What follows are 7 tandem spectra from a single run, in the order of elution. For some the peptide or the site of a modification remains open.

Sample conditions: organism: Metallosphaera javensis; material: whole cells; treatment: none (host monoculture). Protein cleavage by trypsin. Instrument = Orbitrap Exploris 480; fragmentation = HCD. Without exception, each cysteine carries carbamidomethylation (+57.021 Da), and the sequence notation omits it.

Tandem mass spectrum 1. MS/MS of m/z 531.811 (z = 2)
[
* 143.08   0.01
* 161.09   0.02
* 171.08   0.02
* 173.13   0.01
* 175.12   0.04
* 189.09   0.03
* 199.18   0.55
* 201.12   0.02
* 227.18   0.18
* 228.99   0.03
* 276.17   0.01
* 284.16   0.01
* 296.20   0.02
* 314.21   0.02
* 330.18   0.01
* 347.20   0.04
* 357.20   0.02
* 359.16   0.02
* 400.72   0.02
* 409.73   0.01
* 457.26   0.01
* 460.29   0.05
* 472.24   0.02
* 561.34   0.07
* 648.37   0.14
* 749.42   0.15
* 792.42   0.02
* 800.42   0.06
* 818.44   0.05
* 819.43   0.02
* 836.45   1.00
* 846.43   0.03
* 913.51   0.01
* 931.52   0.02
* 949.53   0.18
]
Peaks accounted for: y1 +R at 175.12, y2 +T at 276.17, y3 +A at 347.20, y4 +I at 460.29, y5 +T at 561.34, y6 +S at 648.37, y7 +T at 749.42, y8 +S at 836.45, y9 +L at 949.53, b2 +IL at 227.18, b3 +S at 314.21, y3-NH3 at 330.18, y8-H2O at 818.44, y8-H2O++ at 409.73, y9-H2O at 931.52, b3-H2O at 296.20, a2 at 199.18, int. ST-CO at 161.09, int. ST-H2O at 171.08, int. LS-CO at 173.13, int. ST at 189.09, int. LS at 201.12
First choice: ILSTSTIATR - 0.99
Mods: none; Molecular formula: C45H83N13O16; Backbone bonds with an ion: 9 of 9; Observed mass: 1061.607 Da

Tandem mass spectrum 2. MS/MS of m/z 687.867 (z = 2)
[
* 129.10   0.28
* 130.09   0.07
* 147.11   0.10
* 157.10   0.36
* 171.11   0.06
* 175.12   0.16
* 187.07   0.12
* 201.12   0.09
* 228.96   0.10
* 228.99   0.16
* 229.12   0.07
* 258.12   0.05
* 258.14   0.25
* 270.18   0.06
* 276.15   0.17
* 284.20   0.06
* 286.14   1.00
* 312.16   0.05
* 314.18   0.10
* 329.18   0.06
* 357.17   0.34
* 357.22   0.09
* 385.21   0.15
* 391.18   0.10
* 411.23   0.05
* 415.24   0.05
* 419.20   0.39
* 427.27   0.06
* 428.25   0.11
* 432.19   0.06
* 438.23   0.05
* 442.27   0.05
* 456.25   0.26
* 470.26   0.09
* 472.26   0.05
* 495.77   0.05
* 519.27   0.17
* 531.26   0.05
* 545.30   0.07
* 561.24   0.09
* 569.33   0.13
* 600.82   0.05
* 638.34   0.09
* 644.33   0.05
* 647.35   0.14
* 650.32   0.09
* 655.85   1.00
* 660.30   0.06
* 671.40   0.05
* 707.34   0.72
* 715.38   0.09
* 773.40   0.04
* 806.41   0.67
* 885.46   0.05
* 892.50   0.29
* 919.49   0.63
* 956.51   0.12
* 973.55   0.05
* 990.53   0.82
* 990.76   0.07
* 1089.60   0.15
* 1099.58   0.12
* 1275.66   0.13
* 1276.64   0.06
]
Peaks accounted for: y1 +K at 147.11, y2 +E at 276.15, y3 +D at 391.18, y4 +K at 519.27, y5 +M at 650.32, y6 +G at 707.34, y7 +V at 806.41, y8 +I at 919.49, y9 +A at 990.53, y9++ at 495.77, y10 +V at 1089.60, y10++ at 545.30, y12 +GE at 1275.66, y12++ at 638.34, b2 +VG at 157.10, b3 +E at 286.14, b4 +V at 385.21, b5 +A at 456.25, b6 +I at 569.33, b11 at 1099.58, y1-NH3 at 130.09, y11-H2O++ at 600.82, b5-H2O at 438.23, a2 at 129.10, a3 at 258.14, a5 at 428.25, int. VA at 171.11, int. GE at 187.07, int. EV-CO at 201.12, int. EV at 229.12, int. IVG at 270.18, int. VAI at 284.20, int. GMKD at 432.19
First choice: VGEVAIVGMKDEK - 0.99
Mods: none; Molecular formula: C59H103N15O20S; Backbone bonds with an ion: 12 of 12; Observed mass: 1373.719 Da

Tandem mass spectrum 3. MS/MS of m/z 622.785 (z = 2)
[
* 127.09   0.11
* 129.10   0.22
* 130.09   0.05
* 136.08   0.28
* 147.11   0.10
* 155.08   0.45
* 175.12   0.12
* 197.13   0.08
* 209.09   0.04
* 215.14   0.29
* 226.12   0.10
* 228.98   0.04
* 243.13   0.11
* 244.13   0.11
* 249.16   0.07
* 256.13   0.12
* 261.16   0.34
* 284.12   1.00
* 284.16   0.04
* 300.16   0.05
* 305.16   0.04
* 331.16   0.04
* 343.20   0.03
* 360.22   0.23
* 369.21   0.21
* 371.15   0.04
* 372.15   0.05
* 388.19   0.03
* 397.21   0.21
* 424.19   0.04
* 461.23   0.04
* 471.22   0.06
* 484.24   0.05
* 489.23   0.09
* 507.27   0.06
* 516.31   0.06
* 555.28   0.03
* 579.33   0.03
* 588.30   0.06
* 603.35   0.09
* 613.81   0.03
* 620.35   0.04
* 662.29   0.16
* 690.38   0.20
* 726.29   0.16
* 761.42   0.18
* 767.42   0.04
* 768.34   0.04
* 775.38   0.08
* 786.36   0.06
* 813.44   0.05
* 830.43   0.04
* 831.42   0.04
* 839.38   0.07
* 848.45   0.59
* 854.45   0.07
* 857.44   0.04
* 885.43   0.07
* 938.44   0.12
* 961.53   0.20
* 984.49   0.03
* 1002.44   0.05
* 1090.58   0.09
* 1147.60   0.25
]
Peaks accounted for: y1 +R at 175.12, y6 at 726.29, y7 +L at 839.38, y8 +Y at 1002.44, b2 +EI at 243.13, y6-CH4SO at 662.29, y7-CH4SO at 775.38, y8-CH4SO at 938.44, b3-H2O at 388.19, b5-H2O at 588.30, a2 at 215.14, immonium Y at 136.08
First choice: EIYLSAMM[Oxidation]DR - 0.50; else EIYLSAM[Oxidation]MDR - 0.40
Same sequence; the site is what is uncertain.
Observed mass: 1243.555 Da

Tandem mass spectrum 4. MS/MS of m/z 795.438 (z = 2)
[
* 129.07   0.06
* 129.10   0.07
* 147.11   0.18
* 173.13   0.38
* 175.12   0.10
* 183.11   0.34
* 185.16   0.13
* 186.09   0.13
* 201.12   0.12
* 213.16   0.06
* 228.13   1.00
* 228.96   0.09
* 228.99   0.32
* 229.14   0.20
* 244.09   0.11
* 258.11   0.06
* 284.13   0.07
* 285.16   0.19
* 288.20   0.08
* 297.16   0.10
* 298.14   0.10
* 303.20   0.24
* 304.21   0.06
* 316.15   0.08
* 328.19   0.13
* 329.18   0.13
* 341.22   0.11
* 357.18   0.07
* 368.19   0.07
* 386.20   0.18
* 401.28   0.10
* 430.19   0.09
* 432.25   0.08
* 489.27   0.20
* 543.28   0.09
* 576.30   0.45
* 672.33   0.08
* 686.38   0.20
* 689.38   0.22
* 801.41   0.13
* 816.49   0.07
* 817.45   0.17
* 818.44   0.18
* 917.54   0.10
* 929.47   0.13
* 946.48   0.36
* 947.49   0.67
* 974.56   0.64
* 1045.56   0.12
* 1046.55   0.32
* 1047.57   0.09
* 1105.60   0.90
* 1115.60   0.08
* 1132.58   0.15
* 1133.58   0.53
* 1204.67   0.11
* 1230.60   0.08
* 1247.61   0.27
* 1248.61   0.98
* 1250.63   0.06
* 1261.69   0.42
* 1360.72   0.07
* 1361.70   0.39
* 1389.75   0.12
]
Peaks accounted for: y1 +R at 175.12, y2 +L at 288.20, y3 +I at 401.28, y7 at 816.49, y8 +T at 917.54, y9 +G at 974.56, y10 +M at 1105.60, y11 +V at 1204.67, y12 +G at 1261.69, y13 +Q at 1389.75, b2 +SI at 201.12, b3 +Q at 329.18, b4 +G at 386.20, y13-H2O++ at 686.38, b2-H2O at 183.11, b4-H2O at 368.19, a2 at 173.13, int. QGV at 285.16
First choice: SIQGVMGTNSTIILR - 0.99
Mods: none; Molecular formula: C67H120N20O22S; Backbone bonds with an ion: 10 of 14; Observed mass: 1588.861 Da

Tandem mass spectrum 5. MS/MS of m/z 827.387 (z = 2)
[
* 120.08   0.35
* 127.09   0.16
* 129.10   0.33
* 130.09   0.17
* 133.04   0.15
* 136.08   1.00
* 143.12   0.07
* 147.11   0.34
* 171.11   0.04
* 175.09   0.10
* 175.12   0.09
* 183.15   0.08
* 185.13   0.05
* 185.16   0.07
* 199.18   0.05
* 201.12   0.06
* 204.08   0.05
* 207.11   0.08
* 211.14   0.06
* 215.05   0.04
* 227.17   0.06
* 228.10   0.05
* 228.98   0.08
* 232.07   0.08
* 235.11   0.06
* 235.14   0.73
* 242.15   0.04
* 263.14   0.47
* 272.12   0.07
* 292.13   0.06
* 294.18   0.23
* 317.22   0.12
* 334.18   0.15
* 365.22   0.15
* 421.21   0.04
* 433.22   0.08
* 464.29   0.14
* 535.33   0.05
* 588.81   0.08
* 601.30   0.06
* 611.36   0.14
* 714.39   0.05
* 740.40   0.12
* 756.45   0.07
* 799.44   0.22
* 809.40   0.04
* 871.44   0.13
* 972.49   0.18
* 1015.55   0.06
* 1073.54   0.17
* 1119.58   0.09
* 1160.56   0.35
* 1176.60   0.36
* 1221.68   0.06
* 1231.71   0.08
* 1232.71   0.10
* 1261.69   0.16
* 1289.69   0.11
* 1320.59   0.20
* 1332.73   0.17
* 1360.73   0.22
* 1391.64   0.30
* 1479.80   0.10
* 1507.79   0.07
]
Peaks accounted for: y1 +K at 147.11, y3 +GL at 317.22, y4 +F at 464.29, y5 +F at 611.36, y6 +E at 740.40, y7 +M at 871.44, y8 +T at 972.49, y9 +T at 1073.54, y10 +S at 1160.56, y11 +C at 1320.59, y12 +A at 1391.64, b2 +VY at 263.14, b3 +A at 334.18, y1-H2O at 129.10, y1-NH3 at 130.09, a2 at 235.14, int. GL-CO at 143.12, int. GL at 171.11, int. AC-CO at 204.08, int. YA-CO at 207.11, int. AC at 232.07, int. YA at 235.11, immonium F at 120.08, immonium C(cam) at 133.04, immonium Y at 136.08
First choice: VYACSTTMEFFGLK - 0.99
Mods: only the fixed ones; Molecular formula: C75H112N16O22S2; Backbone bonds with an ion: 11 of 13; Observed mass: 1652.759 Da

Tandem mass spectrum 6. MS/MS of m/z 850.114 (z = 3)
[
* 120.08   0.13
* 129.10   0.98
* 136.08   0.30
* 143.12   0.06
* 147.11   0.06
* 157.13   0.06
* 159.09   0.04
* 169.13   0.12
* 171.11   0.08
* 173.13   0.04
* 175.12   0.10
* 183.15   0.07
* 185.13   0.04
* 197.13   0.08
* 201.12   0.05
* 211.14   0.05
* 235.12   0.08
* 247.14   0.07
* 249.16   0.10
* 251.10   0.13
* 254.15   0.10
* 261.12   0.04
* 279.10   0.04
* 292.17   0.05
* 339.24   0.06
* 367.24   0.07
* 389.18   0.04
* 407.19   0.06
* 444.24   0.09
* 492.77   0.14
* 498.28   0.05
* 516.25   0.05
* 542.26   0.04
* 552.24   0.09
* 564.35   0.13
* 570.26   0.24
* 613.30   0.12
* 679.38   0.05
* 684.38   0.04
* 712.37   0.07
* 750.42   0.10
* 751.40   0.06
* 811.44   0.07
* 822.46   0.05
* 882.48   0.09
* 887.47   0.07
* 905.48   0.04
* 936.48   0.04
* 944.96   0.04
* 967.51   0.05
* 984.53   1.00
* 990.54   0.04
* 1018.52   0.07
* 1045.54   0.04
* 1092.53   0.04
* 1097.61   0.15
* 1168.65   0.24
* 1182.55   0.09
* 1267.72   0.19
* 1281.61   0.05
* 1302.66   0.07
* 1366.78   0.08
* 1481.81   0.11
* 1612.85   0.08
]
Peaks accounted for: y1 +K at 147.11, y11 at 1366.78, y12 +D at 1481.81, y15++ +NTL at 905.48, b10 at 1182.55, y1-H2O at 129.10, a2 at 249.16, immonium Y at 136.08
First choice: YIPTTYNTLDEILEHLEEVKK - 0.60
Observed mass: 2547.320 Da

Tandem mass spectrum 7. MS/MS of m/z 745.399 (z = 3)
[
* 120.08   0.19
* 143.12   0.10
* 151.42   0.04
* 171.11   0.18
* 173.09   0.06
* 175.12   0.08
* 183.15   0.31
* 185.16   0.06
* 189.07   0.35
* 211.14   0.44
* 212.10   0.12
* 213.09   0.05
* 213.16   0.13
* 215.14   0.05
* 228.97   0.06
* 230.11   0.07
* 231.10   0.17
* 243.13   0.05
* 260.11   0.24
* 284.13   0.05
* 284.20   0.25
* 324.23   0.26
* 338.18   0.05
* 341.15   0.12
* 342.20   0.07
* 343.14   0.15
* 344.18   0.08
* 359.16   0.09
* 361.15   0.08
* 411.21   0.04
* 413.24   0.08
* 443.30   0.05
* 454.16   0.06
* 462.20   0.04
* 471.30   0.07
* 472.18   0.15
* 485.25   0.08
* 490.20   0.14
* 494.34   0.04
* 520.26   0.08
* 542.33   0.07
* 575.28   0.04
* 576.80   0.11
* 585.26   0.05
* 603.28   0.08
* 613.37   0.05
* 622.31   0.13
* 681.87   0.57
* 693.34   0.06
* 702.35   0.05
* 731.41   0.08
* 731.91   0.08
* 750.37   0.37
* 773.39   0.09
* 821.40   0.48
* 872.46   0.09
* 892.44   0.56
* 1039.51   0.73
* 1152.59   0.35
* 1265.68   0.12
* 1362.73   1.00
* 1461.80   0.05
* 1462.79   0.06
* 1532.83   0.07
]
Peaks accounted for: y1 +R at 175.12, y2 +Y at 338.18, y3 +F at 485.25, y4 +H at 622.31, y5 +A at 693.34, y6 +G at 750.37, y7 +A at 821.40, y7++ at 411.21, y8 +A at 892.44, y9 +F at 1039.51, y9++ at 520.26, y10 +L at 1152.59, y10++ at 576.80, y11 +L at 1265.68, y12 +P at 1362.73, y12++ at 681.87, y13 +V at 1461.80, y13++ at 731.41, y14 +A at 1532.83, b2 +MG at 189.07, b3 +A at 260.11, b4 +T at 361.15, b5 +E at 490.20, b6 +I at 603.28, b7 +V at 702.35, b8 +A at 773.39, b9 +V at 872.46, b4-H2O at 343.14, a5 at 462.20, a6 at 575.28, int. VA-CO at 143.12, int. VA at 171.11, int. AT at 173.09, int. PL-CO at 183.15, int. IV-CO at 185.16, int. PL at 211.14, int. GAT-H2O at 212.10, int. TE-H2O at 213.09, int. IV at 213.16, int. EI-CO at 215.14, int. GAT at 230.11, int. TE at 231.10, int. EI at 243.13, int. IVA at 284.20, int. PLL at 324.23, int. EIV at 342.20, int. TEI at 344.18, int. GATE at 359.16, int. PLLF at 471.30, int. PLLFA at 542.33, int. PLLFAA at 613.37, immonium F at 120.08, y13++ isotope at 731.91
First choice: MGATEIVAVPLLFAAGAHFYR - 0.99
Mods: none; Molecular formula: C105H160N26O26S; Backbone bonds with an ion: 19 of 20; Observed mass: 2233.175 Da